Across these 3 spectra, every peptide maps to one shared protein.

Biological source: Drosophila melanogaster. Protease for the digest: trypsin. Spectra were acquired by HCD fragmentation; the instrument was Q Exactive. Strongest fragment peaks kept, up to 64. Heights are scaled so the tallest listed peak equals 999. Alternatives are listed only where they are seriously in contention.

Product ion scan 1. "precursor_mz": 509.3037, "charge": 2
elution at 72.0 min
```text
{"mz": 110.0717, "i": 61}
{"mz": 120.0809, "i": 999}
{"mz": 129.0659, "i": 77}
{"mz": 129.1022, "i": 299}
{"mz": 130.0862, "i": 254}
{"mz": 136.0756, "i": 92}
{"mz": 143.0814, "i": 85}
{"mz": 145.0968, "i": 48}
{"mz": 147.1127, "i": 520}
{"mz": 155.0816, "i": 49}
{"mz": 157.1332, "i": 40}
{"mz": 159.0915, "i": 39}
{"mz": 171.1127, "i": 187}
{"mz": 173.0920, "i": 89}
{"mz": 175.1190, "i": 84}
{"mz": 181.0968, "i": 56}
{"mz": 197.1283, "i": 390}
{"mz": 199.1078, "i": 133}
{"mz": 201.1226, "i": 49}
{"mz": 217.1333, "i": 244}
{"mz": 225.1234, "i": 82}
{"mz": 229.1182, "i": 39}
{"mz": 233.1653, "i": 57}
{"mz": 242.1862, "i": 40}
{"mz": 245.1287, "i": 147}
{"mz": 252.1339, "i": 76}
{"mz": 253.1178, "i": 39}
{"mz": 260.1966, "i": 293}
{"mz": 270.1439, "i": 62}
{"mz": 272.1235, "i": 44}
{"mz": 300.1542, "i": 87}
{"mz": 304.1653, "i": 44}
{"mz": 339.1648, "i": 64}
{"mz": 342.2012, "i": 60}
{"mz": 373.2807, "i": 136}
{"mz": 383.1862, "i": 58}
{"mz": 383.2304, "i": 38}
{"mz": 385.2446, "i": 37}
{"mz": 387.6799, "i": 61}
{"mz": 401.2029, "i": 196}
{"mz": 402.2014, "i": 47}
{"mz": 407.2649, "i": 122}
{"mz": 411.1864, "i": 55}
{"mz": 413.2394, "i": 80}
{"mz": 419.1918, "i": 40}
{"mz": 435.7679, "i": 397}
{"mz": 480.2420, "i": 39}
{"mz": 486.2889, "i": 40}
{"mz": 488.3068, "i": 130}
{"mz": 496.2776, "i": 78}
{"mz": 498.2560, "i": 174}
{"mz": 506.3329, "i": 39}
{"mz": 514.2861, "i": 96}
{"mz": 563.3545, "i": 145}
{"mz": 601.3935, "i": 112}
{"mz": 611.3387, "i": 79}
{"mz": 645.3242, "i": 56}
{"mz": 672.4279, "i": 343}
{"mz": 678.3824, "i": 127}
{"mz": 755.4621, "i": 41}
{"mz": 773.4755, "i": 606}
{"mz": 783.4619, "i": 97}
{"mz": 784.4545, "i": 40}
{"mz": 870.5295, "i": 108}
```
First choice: FPTAIDILK [99%]
Assignments:
120.0809,imm. F
129.1022,y(1)-H2O
130.0862,y(1)-NH3
145.0968,internal TA-CO
147.1127,y(1)
155.0816,internal TA-H2O
171.1127,internal PT-CO
173.0920,internal TA
181.0968,internal PT-H2O
199.1078,internal PT
201.1226,internal ID-CO
217.1333,a(2)
229.1182,internal ID
242.1862,y(2)-H2O
245.1287,b(2)
252.1339,internal PTA-H2O
260.1966,y(2)
270.1439,internal PTA
300.1542,internal AID
342.2012,internal IDI
373.2807,y(3)
383.2304,internal PTAI
401.2029,internal TAID
413.2394,internal AIDI
435.7679,y(8)++
488.3068,y(4)
498.2560,internal PTAID
601.3935,y(5)
611.3387,internal PTAIDI
645.3242,b(6)
672.4279,y(6)
755.4621,y(7)-H2O
773.4755,y(7)
870.5295,y(8)

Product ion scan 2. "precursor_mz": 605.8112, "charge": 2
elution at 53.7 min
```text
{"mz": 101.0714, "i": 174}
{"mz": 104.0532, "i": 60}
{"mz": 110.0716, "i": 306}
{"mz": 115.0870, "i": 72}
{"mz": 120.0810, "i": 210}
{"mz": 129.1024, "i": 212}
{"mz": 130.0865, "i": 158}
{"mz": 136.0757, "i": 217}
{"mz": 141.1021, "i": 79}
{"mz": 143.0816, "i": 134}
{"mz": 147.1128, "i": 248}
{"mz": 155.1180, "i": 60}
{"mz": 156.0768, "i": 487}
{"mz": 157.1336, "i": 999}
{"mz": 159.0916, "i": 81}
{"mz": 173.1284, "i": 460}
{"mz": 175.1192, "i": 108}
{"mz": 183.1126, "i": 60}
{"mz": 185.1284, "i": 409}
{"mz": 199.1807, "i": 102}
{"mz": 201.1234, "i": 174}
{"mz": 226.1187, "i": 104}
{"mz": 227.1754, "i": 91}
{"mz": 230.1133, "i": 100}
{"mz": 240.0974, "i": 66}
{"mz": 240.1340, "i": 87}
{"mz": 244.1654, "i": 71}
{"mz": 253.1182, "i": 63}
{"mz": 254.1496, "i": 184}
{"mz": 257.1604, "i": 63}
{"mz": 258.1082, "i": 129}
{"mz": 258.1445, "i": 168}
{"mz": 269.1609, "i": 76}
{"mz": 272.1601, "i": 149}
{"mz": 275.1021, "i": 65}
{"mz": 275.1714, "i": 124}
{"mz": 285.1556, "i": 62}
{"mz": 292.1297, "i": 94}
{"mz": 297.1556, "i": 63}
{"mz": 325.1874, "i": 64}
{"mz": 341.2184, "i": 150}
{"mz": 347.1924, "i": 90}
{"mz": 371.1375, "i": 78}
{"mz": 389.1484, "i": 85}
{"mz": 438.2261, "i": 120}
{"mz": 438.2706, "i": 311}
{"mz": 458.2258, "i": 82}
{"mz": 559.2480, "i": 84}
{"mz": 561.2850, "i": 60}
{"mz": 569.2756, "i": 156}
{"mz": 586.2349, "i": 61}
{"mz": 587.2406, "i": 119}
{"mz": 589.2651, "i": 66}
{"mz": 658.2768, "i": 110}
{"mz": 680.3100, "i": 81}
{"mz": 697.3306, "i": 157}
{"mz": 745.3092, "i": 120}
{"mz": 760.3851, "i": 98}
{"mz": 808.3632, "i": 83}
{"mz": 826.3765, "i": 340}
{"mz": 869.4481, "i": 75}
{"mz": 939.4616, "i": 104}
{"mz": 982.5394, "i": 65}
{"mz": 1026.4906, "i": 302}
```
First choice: ALSIEQMYQK [99%]
Assignments:
101.0714,imm. Q
104.0532,imm. M
129.1024,y(1)-H2O
130.0865,y(1)-NH3
136.0757,imm. Y
147.1128,y(1)
157.1336,a(2)
173.1284,internal LS-CO
183.1126,internal LS-H2O
185.1284,b(2)
201.1234,internal LS
230.1133,internal EQ-CO
240.0974,internal EQ-H2O
244.1654,a(3)
254.1496,b(3)-H2O
257.1604,y(2)-H2O
258.1082,internal EQ
258.1445,y(2)-NH3
272.1601,b(3)
275.1714,y(2)
292.1297,internal YQ
371.1375,internal EQM-H2O
389.1484,internal EQM
458.2258,internal SIEQ
561.2850,y(9)-H2O++
569.2756,y(4)
680.3100,y(5)-NH3
697.3306,y(5)
808.3632,y(6)-H2O
826.3765,y(6)
939.4616,y(7)
1026.4906,y(8)

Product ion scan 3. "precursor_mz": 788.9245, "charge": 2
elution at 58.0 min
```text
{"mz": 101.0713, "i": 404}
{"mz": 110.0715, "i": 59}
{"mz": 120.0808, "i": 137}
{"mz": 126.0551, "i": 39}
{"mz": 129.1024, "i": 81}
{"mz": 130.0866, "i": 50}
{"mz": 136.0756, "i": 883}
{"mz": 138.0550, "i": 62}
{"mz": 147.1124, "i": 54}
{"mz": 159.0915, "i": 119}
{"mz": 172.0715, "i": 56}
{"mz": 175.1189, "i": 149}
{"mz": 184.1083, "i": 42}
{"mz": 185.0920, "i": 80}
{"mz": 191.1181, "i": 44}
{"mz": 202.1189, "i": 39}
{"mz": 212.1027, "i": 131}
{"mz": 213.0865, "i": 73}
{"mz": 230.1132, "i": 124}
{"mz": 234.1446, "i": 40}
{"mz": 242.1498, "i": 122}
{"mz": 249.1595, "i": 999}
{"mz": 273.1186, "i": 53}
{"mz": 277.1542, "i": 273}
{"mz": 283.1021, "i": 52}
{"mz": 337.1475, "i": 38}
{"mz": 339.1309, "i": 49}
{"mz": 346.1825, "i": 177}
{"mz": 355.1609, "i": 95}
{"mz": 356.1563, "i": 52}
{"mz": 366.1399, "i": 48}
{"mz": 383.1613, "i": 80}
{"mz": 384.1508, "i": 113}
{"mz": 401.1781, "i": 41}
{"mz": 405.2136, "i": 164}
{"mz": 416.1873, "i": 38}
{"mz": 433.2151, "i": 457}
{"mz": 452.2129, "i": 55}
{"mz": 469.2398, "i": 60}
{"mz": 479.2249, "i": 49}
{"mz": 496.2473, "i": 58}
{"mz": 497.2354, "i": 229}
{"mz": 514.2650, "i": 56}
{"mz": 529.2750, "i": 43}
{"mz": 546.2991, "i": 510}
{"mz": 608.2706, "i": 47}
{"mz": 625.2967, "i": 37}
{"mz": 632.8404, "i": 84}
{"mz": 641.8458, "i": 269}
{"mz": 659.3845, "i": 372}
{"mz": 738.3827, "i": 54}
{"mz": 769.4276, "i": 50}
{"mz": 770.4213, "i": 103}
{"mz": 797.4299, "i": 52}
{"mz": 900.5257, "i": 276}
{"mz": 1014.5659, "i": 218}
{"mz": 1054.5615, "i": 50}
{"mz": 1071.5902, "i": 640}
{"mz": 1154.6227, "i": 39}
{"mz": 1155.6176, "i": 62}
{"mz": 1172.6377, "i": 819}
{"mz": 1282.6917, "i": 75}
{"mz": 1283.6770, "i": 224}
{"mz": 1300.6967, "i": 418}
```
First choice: YIQTGNIQILSGNR [99%]
Assignments:
101.0713,imm. Q
136.0756,imm. Y
172.0715,internal GN
175.1189,y(1)
202.1189,internal QT-CO
212.1027,internal QT-H2O
230.1132,internal QT
242.1498,internal IQ
249.1595,a(2)
273.1186,internal TGN
277.1542,b(2)
346.1825,y(3)
401.1781,internal QTGN
405.2136,b(3)
416.1873,y(4)-NH3
433.2151,y(4)
529.2750,y(5)-NH3
546.2991,y(5)
641.8458,y(12)-H2O++
659.3845,y(6)
769.4276,y(7)-H2O
770.4213,y(7)-NH3
900.5257,y(8)
1014.5659,y(9)
1054.5615,y(10)-NH3
1071.5902,y(10)
1154.6227,y(11)-H2O
1155.6176,y(11)-NH3
1172.6377,y(11)
1282.6917,y(12)-H2O
1283.6770,y(12)-NH3
1300.6967,y(12)

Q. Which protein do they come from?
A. DNA topoisomerase 2 (Top2, P15348).

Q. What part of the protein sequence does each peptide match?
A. ALSIEQMYQK (7-16), YIQTGNIQILSGNR (887-900), FPTAIDILK (994-1002).

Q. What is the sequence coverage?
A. The coverage comes to 33 of 1447 residues, or 2%.